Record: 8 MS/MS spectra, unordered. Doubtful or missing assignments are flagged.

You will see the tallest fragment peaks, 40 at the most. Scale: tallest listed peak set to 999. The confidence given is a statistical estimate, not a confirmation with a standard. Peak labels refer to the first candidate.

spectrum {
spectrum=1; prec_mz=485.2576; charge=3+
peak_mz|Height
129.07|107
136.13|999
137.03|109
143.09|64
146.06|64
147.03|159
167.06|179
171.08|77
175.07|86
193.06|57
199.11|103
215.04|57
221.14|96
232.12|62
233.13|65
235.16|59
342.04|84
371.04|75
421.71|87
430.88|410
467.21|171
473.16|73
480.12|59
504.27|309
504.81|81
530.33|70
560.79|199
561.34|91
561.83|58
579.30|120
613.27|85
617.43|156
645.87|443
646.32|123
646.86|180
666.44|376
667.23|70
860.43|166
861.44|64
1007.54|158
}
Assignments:
ion	m/z
y1	175.07
y2	232.12
y5	579.30
y6	666.44
y7	860.43
y7++	430.88
y8	1007.54
y8++	504.27
y9++	560.79
y10++	617.43
y11++	645.87
b2	221.14
y2-NH3	215.04
y7-H2O++	421.71
a2	193.06
imm Y	136.13
y7 13C	861.44
Putative peptide: YGLIFH[+57.0215]SSFIGR
Conf.: strong, 90%
Could also be: -

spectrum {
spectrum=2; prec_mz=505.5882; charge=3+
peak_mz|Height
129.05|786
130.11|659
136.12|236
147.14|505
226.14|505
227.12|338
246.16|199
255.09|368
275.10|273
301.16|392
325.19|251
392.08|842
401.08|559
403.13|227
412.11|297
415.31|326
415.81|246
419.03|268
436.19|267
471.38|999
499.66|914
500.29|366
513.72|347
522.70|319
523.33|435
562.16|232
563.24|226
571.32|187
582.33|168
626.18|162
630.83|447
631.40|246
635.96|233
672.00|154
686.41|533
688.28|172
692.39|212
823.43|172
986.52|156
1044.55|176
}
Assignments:
ion	m/z
y1	147.14
y2	246.16
y4	471.38
y6	686.41
y7	823.43
y7++	412.11
y8	986.52
y10++	630.83
y11++	688.28
b2	255.09
b3	392.08
b5	692.39
b6++	415.31
b8	1044.55
b8++	522.70
b9++	571.32
y1-H2O	129.05
y5-NH3	582.33
b8-H2O++	513.72
y9++ or b9-H2O++	562.16
precursor-H2O+++	499.66
imm Y	136.12
Putative peptide: [+26.0157]-LDHHYHSQPQVK
Conf.: strong, 85%
Could also be: -

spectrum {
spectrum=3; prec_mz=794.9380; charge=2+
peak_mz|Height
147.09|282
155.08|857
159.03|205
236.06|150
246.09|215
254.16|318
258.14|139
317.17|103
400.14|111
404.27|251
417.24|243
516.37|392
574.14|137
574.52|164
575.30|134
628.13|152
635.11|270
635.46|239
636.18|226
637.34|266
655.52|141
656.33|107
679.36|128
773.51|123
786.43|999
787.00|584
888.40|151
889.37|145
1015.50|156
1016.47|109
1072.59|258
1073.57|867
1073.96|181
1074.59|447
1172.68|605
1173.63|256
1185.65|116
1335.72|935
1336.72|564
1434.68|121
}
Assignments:
ion	m/z
y1	147.09
y2	246.09
y3	317.17
y4	404.27
y6	574.52
y9	888.40
y11	1073.57
y12	1172.68
y13	1335.72
y14	1434.68
b1	155.08
b2	254.16
b3	417.24
b4	516.37
b9	1015.50
b10	1072.59
b11	1185.65
b2-H2O	236.06
b3-NH3	400.14
precursor-H2O++	786.43
y12 13C	1173.63
y13 13C	1336.72
Putative peptide: [+26.0157]-KVYVGQAQDGISAVK
Conf.: strong, 90%
Could also be: -

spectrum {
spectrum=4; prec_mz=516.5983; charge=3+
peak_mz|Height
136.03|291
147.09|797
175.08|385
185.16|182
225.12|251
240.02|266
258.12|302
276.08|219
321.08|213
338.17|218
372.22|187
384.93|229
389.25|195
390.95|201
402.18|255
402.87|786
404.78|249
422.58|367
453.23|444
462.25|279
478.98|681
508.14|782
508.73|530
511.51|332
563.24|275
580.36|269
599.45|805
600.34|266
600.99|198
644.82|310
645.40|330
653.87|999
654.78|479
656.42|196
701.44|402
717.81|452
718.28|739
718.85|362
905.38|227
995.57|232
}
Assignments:
ion	m/z
y1	147.09
y3	389.25
y6++	338.17
y7++	402.87
b2	258.12
b11++	644.82
b12++	701.44
y3-NH3	372.22
b2-H2O	240.02
b10++ or y10-H2O++	580.36
Putative peptide: EKLEDEQ[+0.9840]KSAEIK
Conf.: moderate, 70%
Could also be: -

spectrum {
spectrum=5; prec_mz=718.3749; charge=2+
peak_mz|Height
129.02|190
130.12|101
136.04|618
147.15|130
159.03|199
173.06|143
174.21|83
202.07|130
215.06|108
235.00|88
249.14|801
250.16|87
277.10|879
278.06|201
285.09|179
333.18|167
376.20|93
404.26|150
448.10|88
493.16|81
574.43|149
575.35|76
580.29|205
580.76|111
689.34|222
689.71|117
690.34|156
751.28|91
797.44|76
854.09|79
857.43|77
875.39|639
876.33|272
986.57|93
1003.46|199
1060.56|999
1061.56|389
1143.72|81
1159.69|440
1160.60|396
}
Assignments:
ion	m/z
y1	147.15
y3	333.18
y4	404.26
y6	574.43
y7	689.34
y9	875.39
y10	1003.46
y11	1060.56
y12	1159.69
y12++	580.29
b2	277.10
b3	376.20
y1-H2O	129.02
y9-H2O	857.43
y10-NH3	986.57
a2	249.14
imm Y	136.04
y6 13C	575.35
y9 13C	876.33
y11 13C	1061.56
y12 13C	1160.60
Putative peptide: IYVGQGEN[+0.9840]GIASVK
Conf.: very strong, 98%
Could also be: -

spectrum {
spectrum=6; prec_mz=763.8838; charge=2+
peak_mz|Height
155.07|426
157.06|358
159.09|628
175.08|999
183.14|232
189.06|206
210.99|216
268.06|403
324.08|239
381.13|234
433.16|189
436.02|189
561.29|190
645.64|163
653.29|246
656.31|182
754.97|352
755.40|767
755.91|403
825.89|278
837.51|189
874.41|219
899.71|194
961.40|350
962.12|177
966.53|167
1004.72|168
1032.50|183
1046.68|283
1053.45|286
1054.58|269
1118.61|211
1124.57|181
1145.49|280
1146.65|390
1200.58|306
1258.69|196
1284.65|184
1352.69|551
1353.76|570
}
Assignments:
ion	m/z
y1	175.08
y5	653.29
y7	837.51
y8	966.53
y9	1053.45
y10	1200.58
b1	183.14
b5	561.29
b7++	381.13
b8	874.41
b9	961.40
b12	1352.69
y1-H2O	157.06
a1	155.07
precursor-H2O++	754.97
b12 13C	1353.76
Putative peptide: [+26.0157]-RGSFSEALSLYDR
Conf.: moderate, 65%
Could also be: -

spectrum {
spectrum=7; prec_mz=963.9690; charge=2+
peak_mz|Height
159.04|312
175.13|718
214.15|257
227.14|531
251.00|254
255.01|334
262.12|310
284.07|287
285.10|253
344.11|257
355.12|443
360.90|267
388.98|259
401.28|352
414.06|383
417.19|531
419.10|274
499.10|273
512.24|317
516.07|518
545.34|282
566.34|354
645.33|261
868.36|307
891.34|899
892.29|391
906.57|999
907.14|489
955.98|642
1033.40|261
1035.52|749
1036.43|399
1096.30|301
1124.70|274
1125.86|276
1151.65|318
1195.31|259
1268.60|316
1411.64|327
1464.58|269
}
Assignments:
ion	m/z
y1	175.13
y3	417.19
y5	645.33
y8	1035.52
b3	401.28
b4	516.07
b7	891.34
b2-NH3	255.01
b4-NH3	499.10
b7 13C	892.29
y8 13C	1036.43
Putative peptide: DREDLFDNYIVELER at M+1
Conf.: strong, 90%
Could also be: -

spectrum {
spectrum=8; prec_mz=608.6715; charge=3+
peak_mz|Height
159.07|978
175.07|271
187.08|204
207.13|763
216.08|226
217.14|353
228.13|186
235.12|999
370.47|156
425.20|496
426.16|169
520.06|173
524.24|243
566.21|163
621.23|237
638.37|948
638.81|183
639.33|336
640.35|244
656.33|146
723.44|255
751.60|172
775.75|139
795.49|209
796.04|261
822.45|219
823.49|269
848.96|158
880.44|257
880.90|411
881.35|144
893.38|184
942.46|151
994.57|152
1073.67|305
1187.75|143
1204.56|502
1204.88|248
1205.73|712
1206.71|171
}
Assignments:
ion	m/z
y1	175.07
y3	425.20
y4	524.24
y5	638.37
y7	822.45
y8	893.38
y9	994.57
y11	1204.56
y15++	795.49
b2	235.12
b11	1073.67
y5-NH3	621.23
b2-H2O	217.14
a2	207.13
y3 13C	426.16
Putative peptide: YAIGSKPLTAALNVYSR
Conf.: very strong, 99%
Could also be: -

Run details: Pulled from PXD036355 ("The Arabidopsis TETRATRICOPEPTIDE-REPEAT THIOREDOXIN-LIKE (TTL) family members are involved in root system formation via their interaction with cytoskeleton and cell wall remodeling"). Sample: Arabidopsis thaliana. The peptides come from proteins digested with trypsin. Run on Orbitrap Fusion. Fragments were measured at unit resolution, so match them within 0.5 m/z.